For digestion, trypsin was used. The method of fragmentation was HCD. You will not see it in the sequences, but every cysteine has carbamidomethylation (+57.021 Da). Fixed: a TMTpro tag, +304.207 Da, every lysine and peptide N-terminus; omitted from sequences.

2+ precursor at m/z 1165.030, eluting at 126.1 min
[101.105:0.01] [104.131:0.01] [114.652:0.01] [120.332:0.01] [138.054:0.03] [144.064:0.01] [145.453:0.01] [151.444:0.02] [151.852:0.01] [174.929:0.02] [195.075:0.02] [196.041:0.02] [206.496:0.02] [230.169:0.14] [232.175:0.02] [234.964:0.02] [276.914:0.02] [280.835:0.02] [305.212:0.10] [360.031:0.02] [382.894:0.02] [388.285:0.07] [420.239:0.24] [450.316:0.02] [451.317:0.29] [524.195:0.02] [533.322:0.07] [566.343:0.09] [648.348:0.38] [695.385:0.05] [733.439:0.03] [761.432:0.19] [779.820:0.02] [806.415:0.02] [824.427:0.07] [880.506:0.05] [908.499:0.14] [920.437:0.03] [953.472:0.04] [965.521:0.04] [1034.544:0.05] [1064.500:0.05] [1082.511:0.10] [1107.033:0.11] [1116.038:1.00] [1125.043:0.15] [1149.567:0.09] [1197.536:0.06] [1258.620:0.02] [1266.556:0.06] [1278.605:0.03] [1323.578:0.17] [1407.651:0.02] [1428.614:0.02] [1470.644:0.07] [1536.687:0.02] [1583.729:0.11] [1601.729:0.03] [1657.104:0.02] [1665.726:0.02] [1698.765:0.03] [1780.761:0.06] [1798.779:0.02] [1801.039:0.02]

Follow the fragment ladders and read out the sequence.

The precursor's neutral mass is 2328.045 Da, given m/z 1165.030 and charge 2+.

y series read C-terminus first; origin at water plus a proton (19.018):
y1 451.317: +432.299 = K(+304.21)
y2 566.343: +115.026 = D
y3 695.385: +129.042 = E
y4 824.427: +129.042 = E
y5 953.472: +129.045 = E
y6 1082.511: +129.039 = E
y7 1197.536: +115.025 = D
Step from the final y ion to the whole peptide (MH+): 1131.52 = a gap, left open

b series, read from the N-terminus, beginning at a proton (1.007):
b1 420.239: +419.232 = D with the terminal +304.21
b2 533.322: +113.083 = L/I
b3 648.348: +115.026 = D
b4 761.432: +113.084 = L/I
b5 908.499: +147.067 = F
b6 965.521: +57.022 = G

Across the two ladders, b 965.521 to the complement of y 1197.536: 167.00 = S(+79.97)

Calculated mass 2328.054 Da; matched peptide DIDLFGS(+79.97)DEEEEDK. The ladders do not distinguish L from I.

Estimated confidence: confident
Fragment assignments:
precursor-H3PO4++: 1116.04
b3+: 648.35
y1+: 451.32
b1+: 420.24
b4+: 761.43
y9-H3PO4+: 1323.58
b5+: 908.50
y11-H3PO4+: 1583.73
tag ion: 305.21
y6+: 1082.51
b8-H3PO4+: 1149.57
y2+: 566.34
y10-H3PO4+: 1470.64
b2+: 533.32
y4+: 824.43
b13-H3PO4+: 1780.76
y7+: 1197.54
y8-H3PO4+: 1266.56
y3+: 695.39
a5+: 880.51
b7-H3PO4+: 1034.54
y6-H2O+: 1064.50
y5+: 953.47
b6+: 965.52
y12-H3PO4+: 1698.77
b9-H3PO4+: 1278.61
a4+: 733.44
b10-H3PO4+: 1407.65
y4-H2O+: 806.42
b11-H3PO4+: 1536.69
b12-H3PO4+: 1665.73